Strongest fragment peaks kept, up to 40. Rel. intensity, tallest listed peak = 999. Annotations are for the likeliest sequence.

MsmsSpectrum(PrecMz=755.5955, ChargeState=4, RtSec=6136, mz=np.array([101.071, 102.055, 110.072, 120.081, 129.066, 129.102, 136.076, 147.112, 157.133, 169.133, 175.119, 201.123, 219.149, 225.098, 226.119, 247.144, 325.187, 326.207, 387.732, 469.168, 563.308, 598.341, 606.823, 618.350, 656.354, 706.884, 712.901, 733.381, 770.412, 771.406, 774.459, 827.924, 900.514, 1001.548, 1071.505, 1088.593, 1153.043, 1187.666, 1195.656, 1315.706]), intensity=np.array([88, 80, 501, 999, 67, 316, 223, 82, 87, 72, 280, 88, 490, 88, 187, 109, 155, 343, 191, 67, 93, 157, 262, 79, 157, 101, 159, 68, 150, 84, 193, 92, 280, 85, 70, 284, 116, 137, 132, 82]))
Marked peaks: imm(E) at 102.055; imm(H) at 110.072; imm(F) at 120.081; imm(Y) at 136.076; y1 at 175.119; internal-IS at 201.123; a2 at 219.149; internal-SH at 225.098; b2 at 247.144; y7 2+ at 387.732; internal-SDEH at 469.168; y10 2+ at 563.308; y11 2+ at 606.823; y12 2+ at 656.354; y13 2+ at 712.901; y14 2+ at 770.412; y7 at 774.459; y15 2+ at 827.924; y19 2+ at 1071.505; y20 2+ at 1153.043
Likeliest peptide: FVSDEHYDENEDDLVSHVDGSVISRR - fairly confident
Mods: none
Elemental formula: C127H191N37O49
Monoisotopic mass: 3018.3591 Da
Precursor mass error: -2.1 ppm
Share of listed intensity explained: 60%
Cleavages seen: 11 of 25
From protein: Nectin-3 (NECTIN3, Q9NQS3)
Position in protein: 520-545
Observed mass: 3018.353 Da
Residues the ladder does not order: F1-V2, S3-H6, D8-E11, H17-D19, G20-R25

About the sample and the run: Sampled organism(s): Homo sapiens. Experimental condition: material: primary fibroblasts; treatment: interleukin 1-beta; extract: cytoplasmic fraction; method: Q Exactive, data-dependent, label-free. Proteins were cut into peptides with trypsin. Fragmentation used: HCD.